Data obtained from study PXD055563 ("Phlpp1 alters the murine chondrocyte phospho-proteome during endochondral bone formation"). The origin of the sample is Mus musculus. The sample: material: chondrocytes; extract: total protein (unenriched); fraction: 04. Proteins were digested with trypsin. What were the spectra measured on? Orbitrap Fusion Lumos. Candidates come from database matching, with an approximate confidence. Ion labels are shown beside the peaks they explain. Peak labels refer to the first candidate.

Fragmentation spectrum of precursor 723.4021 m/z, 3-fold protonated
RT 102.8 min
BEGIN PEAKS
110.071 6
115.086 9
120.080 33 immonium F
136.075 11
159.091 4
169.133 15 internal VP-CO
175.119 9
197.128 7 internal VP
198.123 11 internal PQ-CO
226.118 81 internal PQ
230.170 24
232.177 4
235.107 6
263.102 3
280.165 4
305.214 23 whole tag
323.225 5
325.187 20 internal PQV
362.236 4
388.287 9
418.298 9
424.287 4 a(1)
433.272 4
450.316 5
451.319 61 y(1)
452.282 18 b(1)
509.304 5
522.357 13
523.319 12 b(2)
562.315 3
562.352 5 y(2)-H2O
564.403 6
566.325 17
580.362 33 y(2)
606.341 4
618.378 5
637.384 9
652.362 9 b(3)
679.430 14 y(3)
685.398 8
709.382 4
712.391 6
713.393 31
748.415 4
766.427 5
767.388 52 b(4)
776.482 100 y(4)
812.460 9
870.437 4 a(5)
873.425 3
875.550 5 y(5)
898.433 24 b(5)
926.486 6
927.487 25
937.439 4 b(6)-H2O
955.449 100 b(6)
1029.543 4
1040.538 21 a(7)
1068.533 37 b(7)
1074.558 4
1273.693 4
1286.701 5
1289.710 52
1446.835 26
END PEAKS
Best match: [TMTpro]-FAEDMGIPQVPVEK[TMTpro]
Confidence: 0.99
Elemental formula: C86[13C]14H160N18[15N]4O28S | Monoisotopic mass: 2167.1844 Da | Mass error: +0.0 ppm | Intensity explained: 65% | Backbone bonds with an ion: 12 of 13 | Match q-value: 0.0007 | Source protein: Isoaspartyl peptidase/L-asparaginase (Asrgl1, Q8C0M9) | Observed mass: 2167.184 Da
Looks chimeric with: [TMTpro]-GFGFVDFNSEEDAK[TMTpro], charge 3, m/z 724.04; its peaks: 509.304 (b(2)) | 522.357 (y(2)) | 566.325 (b(3)) | 637.384 (y(3)) | 713.393 (b(4)) | 766.427 (y(4)) | 812.460 (b(5)) | 927.487 (b(6)) | 1074.558 (b(7))